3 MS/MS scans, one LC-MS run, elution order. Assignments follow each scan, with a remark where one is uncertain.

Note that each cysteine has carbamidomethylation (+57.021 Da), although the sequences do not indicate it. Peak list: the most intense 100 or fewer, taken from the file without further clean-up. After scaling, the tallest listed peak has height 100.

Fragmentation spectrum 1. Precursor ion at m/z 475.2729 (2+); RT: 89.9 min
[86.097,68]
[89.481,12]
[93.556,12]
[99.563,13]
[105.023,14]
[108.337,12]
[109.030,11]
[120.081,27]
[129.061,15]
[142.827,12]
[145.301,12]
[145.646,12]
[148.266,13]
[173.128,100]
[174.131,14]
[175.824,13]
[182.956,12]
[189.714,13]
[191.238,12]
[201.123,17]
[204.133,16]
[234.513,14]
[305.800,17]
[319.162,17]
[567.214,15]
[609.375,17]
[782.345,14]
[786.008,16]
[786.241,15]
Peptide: SLGLFIDGK
Posterior probability: 90%
Theoretical neutral mass: 948.5280 Da
Cleavages seen: 3 of 8
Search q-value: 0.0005
Species: Sparus aurata
Observed mass: 948.531 Da
Assignments: imm(L/I) 86.097 | imm(F) 120.081 | a2 173.128 | a2 M+1 174.131 | b2 201.123 | y2 204.133 | y3 319.162

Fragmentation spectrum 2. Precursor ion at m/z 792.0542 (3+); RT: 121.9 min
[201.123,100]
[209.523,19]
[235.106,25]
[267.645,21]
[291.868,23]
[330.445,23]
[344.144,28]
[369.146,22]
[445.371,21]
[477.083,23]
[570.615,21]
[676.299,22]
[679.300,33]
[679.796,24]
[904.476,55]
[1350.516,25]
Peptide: DIDFLKEEDHDLPLSEVMTK
Posterior probability: 60%
Observed mass: 2373.141 Da
Assignments: a2 201.123 | b3 344.144 | b11^2+ 679.300 | b11^2+ M+1 679.796 | y8 904.476

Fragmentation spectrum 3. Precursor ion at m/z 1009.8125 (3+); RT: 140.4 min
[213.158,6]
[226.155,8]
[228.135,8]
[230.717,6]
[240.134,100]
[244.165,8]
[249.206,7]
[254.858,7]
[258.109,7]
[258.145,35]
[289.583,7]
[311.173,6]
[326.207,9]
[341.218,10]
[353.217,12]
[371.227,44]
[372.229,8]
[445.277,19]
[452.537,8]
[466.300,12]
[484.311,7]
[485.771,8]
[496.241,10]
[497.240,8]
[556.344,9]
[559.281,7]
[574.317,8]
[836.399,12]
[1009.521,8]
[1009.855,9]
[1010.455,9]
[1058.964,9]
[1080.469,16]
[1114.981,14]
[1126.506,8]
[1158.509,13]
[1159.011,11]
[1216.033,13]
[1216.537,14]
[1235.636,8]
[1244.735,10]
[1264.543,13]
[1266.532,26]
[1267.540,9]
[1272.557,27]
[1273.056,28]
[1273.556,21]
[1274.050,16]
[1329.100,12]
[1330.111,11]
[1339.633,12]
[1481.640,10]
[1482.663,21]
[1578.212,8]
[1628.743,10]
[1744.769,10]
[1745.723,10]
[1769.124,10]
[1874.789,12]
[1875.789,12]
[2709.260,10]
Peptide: GTVLINNAQELMDFSKGEEDMMEAQVK
Posterior probability: 99%
Theoretical neutral mass: 3026.4035 Da
Cleavages seen: 13 of 26
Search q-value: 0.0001
Species: Sparus aurata
Observed mass: 3026.416 Da
Assignments: internal-VL 213.158 | internal-IN 228.135 | b3-H2O 240.134 | internal-QE 258.109 | b3 258.145 | internal-LIN 341.218 | b4-H2O 353.217 | b4 371.227 | b4 M+1 372.229 | y4 445.277 | b5-H2O 466.300 | b5 484.311 | y5 574.317 | y7 836.399 | y18^2+ 1058.964 | y9 1080.469 | y20^2+ 1158.509 | y20^2+ M+1 1159.011 | y11 1266.532 | y11 M+1 1267.540 | y22^2+ 1272.557 | y22^2+ M+1 1273.056 | y22^2+ M+2 1273.556 | y22^2+ M+3 1274.050 | y23^2+ 1329.100 | y13 1481.640 | y14 1628.743 | y16 1874.789 | y16 M+1 1875.789

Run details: The sample material stems from Sparus aurata. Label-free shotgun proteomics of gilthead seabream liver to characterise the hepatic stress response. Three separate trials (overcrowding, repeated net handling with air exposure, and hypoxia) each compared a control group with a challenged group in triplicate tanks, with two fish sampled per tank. Conditions of this sample: material: liver; trial: overcrowding; time: 54 days. The sample was digested using trypsin. The instrument was Q Exactive.